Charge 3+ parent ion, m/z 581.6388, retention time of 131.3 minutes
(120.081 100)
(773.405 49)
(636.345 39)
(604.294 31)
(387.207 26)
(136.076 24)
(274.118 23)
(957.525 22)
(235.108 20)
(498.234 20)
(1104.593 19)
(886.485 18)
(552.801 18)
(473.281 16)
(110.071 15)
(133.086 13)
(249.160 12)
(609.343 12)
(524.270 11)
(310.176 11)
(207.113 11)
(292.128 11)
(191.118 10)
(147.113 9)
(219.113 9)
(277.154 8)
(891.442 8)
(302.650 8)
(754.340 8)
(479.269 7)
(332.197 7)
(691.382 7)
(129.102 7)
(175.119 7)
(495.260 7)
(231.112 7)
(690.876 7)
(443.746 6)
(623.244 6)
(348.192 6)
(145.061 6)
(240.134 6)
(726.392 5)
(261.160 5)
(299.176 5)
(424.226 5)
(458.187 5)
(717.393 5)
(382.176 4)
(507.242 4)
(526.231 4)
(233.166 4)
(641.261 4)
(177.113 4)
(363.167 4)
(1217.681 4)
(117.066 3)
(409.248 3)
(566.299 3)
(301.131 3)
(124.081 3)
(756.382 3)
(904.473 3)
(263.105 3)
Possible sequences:
1. GSFAYLFAIHYGGAIR: high, 99%
Elemental formula: C84H119N21O20
Calculated mass: 1741.8940 Da
Intensity explained: 78%
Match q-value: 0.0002
Organism: Saccharomyces cerevisiae
Neutral mass: 1741.895 Da
Order not shown by the fragments: G1-S2, G12-I15
Explained peaks: [(175.119, "y1"), (473.281, "y5"), (636.345, "y6"), (773.405, "y7"), (387.207, "y7++"), (886.485, "y8"), (443.746, "y8++"), (957.525, "y9"), (479.269, "y9++"), (1104.593, "y10"), (552.801, "y10++"), (1217.681, "y11"), (609.343, "y11++"), (690.876, "y12++"), (726.392, "y13++"), (145.061, "b2"), (292.128, "b3"), (363.167, "b4"), (526.231, "b5"), (756.382, "y7-NH3"), (274.118, "b3-H2O"), (117.066, "a2"), (498.234, "a5"), (191.118, "internal FA-CO"), (207.113, "internal SF-CO"), (219.113, "internal FA"), (233.166, "internal LF-CO"), (235.108, "internal SF"), (249.160, "internal YL-CO"), (261.160, "internal LF"), (277.154, "internal YL"), (301.131, "internal HY"), (332.197, "internal LFA"), (348.192, "internal AYL"), (382.176, "internal FAY"), (424.226, "internal YLF"), (495.260, "internal FAYL"), (110.071, "imm H"), (120.081, "imm F"), (136.076, "imm Y"), (691.382, "y12++ iso1")]
Likely co-fragmented peptide: DFQSYIVSSLPGSTDK (3+), giving y1 147.113, b2 263.105, y5 507.242, y6 604.294, b5 641.261, b6 754.340, y9 891.442

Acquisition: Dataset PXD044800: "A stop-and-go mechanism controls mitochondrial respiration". Species sampled: Saccharomyces cerevisiae. Recorded for this sample: material: mitochondria. The proteins had been digested by trypsin. Spectra from Orbitrap Exploris 480.